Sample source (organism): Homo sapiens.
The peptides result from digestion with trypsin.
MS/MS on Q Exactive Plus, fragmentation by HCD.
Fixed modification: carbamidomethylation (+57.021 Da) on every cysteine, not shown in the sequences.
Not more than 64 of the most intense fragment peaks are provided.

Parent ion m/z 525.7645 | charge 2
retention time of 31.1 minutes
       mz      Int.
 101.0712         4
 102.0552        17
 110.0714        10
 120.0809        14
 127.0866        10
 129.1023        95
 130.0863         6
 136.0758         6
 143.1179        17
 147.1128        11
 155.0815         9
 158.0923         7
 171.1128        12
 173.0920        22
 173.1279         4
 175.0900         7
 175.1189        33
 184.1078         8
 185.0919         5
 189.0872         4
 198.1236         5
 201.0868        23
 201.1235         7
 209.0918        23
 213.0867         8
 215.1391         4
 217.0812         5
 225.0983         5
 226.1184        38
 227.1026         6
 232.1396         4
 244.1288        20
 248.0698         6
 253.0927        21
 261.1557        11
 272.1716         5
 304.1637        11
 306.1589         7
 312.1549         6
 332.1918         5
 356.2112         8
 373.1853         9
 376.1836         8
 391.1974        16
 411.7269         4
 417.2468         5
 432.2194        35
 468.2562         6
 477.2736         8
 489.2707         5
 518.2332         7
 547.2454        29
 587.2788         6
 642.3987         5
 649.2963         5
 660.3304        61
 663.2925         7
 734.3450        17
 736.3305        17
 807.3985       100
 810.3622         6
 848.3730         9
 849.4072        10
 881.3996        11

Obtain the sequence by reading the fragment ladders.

The precursor appears at m/z 525.7645 with charge 2+; its neutral mass is 1049.514 Da.

y series | from C-terminus | start H2O + H+ (19.018):
y1 175.1189: +156.1011 = R
y2 304.1637: +129.0448 = E
y3 432.2194: +128.0557 = Q
y4 547.2454: +115.0260 = D
y5 660.3304: +113.0850 = L/I
y6 807.3985: +147.0681 = F
Delta (MH+ - last y): 243.12 = possibly D + K, or R + S

Starting from a proton (1.007), the b series reads from the N-terminus:
b2 244.1288: +243.1215 = possibly D + K, or R + S
b3 391.1974: +147.0686 = F

These singly charged ions give only part of the sequence: <243.1215>FLDQER. L is written for L/I.

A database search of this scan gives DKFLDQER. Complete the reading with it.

243.1215 = DK (calculated 243.122)
Total: 1049.514 Da calculated, 1049.514 Da from the precursor.

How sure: 99%
Identified fragments:
101.0712 imm. Q
102.0552 imm. E
120.0809 imm. F
158.0923 y1-17
175.1189 y1
226.1184 b2-18
227.1026 b2-17
244.1288 b2
304.1637 y2
373.1853 b3-18
376.1836 internal FLD
391.1974 b3
432.2194 y3
547.2454 y4
660.3304 y5
807.3985 y6
Looks chimeric with: AVAFSEDGQK [z=2] - y1 147.1128, b2 171.1128, y3 332.1918, y6 663.2925, y7 810.3622, y8 881.3996